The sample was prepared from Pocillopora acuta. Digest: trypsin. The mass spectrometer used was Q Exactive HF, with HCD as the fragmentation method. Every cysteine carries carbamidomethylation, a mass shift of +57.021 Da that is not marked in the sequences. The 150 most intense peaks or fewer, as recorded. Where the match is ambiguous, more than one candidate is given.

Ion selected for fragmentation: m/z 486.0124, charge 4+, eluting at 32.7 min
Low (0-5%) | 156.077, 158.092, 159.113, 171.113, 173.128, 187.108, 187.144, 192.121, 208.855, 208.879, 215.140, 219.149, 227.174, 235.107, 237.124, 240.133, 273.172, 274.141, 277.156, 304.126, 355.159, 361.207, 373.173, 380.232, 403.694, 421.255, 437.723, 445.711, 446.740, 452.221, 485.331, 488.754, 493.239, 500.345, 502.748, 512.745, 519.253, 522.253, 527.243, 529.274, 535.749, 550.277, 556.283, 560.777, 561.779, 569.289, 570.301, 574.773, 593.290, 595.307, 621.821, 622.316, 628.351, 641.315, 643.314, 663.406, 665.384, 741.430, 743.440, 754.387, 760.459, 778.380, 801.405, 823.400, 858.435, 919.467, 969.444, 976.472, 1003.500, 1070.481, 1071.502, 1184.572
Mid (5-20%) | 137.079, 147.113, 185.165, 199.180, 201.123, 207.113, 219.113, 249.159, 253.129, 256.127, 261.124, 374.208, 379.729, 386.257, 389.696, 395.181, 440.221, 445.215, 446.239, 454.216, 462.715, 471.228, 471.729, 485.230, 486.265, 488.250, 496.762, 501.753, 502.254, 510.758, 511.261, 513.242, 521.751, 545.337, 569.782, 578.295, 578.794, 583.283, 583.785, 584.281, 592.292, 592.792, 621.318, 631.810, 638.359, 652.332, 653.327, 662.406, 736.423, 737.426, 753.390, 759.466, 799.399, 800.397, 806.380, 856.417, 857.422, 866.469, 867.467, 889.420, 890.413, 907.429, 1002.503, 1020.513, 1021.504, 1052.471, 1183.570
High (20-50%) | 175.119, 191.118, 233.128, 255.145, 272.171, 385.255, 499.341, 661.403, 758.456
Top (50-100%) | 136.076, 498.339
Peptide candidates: {"RKEDNYLTYPYLIPR": 0.99}
Modifications: none
Calculated monoisotopic mass: 1940.0156 Da
Share of listed intensity explained: 57%
Bond coverage: 11 of 14
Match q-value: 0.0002
Observed mass: 1940.020 Da
Matched peaks: 136.076 -> Y immonium, 137.079 -> Y immonium 13C, 158.092 -> y1-NH3+, 175.119 -> y1+, 187.144 -> internal-LT-CO, 199.180 -> internal-LI-CO, 215.140 -> internal-LT, 227.174 -> internal-LI, 233.128 -> internal-YP-CO, 249.159 -> internal-YL-CO, 255.145 -> y2-NH3+, 261.124 -> internal-YP, 272.171 -> y2+, 273.172 -> y2+ 13C, 277.156 -> internal-YL, 355.159 -> internal-KED-H2O, 373.173 -> internal-KED, 374.208 -> internal-PYL, 379.729 -> y6++, 380.232 -> y6++ 13C, 385.255 -> y3+, 386.257 -> y3+ 13C, 395.181 -> b6-NH3++, 403.694 -> b6++, 498.339 -> y4+, 499.341 -> y4+ 13C, 500.345 -> y4+ 13C2, 501.753 -> b8-H2O++, 502.254 -> b8-H2O++ 13C, 510.758 -> b8++, 511.261 -> b8++ 13C, 529.274 -> b4+, 583.283 -> b9-H2O++, 583.785 -> b9-H2O++ 13C, 584.281 -> b9-H2O++ 13C2, 592.292 -> b9++, 592.792 -> b9++ 13C, 593.290 -> b9++ 13C2, 631.810 -> b10-H2O++, 643.314 -> b5+, 661.403 -> y5+, 662.406 -> y5+ 13C, 663.406 -> y5+ 13C2, 741.430 -> y6-NH3+, 758.456 -> y6+, 759.466 -> y6+ 13C, 778.380 -> a6+, 806.380 -> b6+, 919.467 -> b7+, 1002.503 -> b8-H2O+, 1003.500 -> b8-H2O+ 13C, 1020.513 -> b8+, 1183.570 -> b9+, 1184.572 -> b9+ 13C